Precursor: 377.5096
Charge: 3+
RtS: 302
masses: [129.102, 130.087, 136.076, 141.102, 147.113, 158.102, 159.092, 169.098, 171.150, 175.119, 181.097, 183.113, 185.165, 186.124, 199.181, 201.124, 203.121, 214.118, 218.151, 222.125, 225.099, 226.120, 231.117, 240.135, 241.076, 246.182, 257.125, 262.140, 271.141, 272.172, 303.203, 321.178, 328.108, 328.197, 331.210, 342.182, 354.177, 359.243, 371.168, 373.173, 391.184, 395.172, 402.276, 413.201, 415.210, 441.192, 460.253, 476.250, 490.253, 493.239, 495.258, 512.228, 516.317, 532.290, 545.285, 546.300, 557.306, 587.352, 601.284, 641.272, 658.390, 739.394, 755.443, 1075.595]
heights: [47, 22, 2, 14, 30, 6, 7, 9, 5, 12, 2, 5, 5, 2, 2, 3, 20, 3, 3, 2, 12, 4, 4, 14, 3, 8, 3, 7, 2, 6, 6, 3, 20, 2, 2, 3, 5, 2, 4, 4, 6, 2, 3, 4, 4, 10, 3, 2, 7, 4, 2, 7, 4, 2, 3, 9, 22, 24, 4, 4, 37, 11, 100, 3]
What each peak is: 328.108 = b3, 225.099 = b2, 441.192 = b4, 262.140 = y2, 512.228 = b5, 490.253 = y4, 391.184 = y3, 373.173 = y3-H2O, 601.284 = y5-H2O, 413.201 = a4, 641.272 = b6
First choice: SHCIAEVEKD 90%
Mods: none
Chemical formula: C46H75N13O18S
Calculated monoisotopic mass: 1129.5074 Da
Mass error: -0.4 ppm
Protein: Albumin (ALB, P02769)
Residues: 310-319
Order not shown by the fragments: S1-H2, K9-D10

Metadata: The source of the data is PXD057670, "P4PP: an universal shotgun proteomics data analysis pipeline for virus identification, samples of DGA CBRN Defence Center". Culture supernatant lysed in LDS buffer with beta-mercaptoethanol, heated, sonicated, bead-disrupted; proteins bound to Sera-Mag beads (SP3), ethanol-washed, on-bead trypsin digestion 15 min at 50°C; LC-MS/MS on Q Exactive. Sample details: strain: Vero; material: cell culture supernatant; extract: SP3 bead-based trypsin digest. Peptides were generated by digestion with trypsin. Spectra from Q Exactive.